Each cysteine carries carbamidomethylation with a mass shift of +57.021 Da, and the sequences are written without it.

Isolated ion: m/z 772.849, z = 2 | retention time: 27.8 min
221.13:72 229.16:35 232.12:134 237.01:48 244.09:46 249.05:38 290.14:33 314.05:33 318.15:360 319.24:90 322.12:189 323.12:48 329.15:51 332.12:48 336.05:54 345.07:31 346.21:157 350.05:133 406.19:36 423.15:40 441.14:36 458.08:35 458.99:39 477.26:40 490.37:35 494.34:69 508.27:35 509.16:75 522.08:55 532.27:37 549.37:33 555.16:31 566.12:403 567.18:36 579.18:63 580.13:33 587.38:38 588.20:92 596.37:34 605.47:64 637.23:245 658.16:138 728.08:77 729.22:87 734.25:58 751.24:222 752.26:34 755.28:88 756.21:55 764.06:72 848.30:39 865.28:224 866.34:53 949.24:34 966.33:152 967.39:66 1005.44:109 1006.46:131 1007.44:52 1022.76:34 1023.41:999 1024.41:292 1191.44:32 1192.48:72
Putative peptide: ATYWGTNNAGYNGR - very strong
Molecular formula: C67H93N21O22 | Explained intensity: 64% | Source protein: Uncharacterized protein YrpD (yrpD, O05411) | Protein positions: 147-160 | Taxon: Bacillus subtilis | Neutral mass: 1543.683 Da | Order not shown by the fragments: A1-Y3, G13-R14
Labelled peaks: {"y_2": 232.12, "b_3-H2O": 318.15, "y_3-NH3": 329.15, "b_3": 336.05, "y_3": 346.21, "y_4": 509.16, "b_4": 522.08, "y_5": 566.12, "y_5 13C": 567.18, "b_5": 579.18, "y_6": 637.23, "y_7-NH3": 734.25, "y_7": 751.24, "y_7 13C": 752.26, "y_8-NH3": 848.30, "y_8": 865.28, "y_8 13C": 866.34, "y_9-NH3": 949.24, "y_9": 966.33, "y_9 13C": 967.39, "y_10-H2O": 1005.44, "y_10": 1023.41, "y_10 13C": 1024.41, "y_11-H2O": 1191.44, "y_11-NH3": 1192.48}

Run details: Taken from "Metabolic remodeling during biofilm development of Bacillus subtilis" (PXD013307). Derived from Bacillus subtilis subsp. subtilis NCIB 3610 = ATCC 6051 = DSM 10. Sample details: strain: NCIB 3610; material: pellicle biofilm cells; time: 28 h. The protease used was trypsin. Fragmented by HCD. The fragment scans are low resolution (about ±0.5 m/z).